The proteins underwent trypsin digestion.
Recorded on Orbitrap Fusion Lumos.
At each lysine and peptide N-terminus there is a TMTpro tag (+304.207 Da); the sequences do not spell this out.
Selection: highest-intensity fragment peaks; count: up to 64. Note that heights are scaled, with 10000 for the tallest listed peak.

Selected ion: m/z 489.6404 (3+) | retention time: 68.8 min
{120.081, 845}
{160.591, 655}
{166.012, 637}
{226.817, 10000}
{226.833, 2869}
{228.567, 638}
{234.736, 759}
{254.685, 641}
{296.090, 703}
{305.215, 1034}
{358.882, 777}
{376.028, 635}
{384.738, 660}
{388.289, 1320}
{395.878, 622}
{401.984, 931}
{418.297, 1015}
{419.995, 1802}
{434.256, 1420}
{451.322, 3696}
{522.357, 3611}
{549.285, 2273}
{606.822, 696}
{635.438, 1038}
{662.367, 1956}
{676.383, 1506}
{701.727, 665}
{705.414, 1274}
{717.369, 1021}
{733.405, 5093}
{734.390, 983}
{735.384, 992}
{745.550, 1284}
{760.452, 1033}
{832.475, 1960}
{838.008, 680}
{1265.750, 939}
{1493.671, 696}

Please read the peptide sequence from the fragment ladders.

Taking the precursor at m/z 489.6404 with its charge of 3+, we get a neutral mass of 1465.899 Da.

Beginning at water plus a proton (19.018), read the y ions from the C-terminus:
y1 451.322: +432.304 = K(+304.21)
y2 522.357: +71.035 = A
y3 635.438: +113.081 = L/I
Gap from the last y ion to MH+: 831.47 = an unresolved gap

The b-ion series, read from the N-terminus, with a start of 1.007 (one proton):
b1 434.256: +433.249 = E with the terminal +304.21
b2 549.285: +115.029 = D
b3 662.367: +113.082 = L/I
b4 733.405: +71.038 = A
b5 832.475: +99.070 = V
From the end of the b ladder to the whole peptide (MH+, less water): 616.42 = an unresolved gap

Assigned peptide EDLAVLAK, theoretical mass 1465.900 Da. The masses do not tell L from I, so that choice is not read from the ladders.

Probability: 99%
Ion assignments:
b4	733.41
y1	451.32
y2	522.36
b2	549.29
b5	832.48
b3	662.37
b1	434.26
a4	705.41
y3	635.44
tag ion	305.22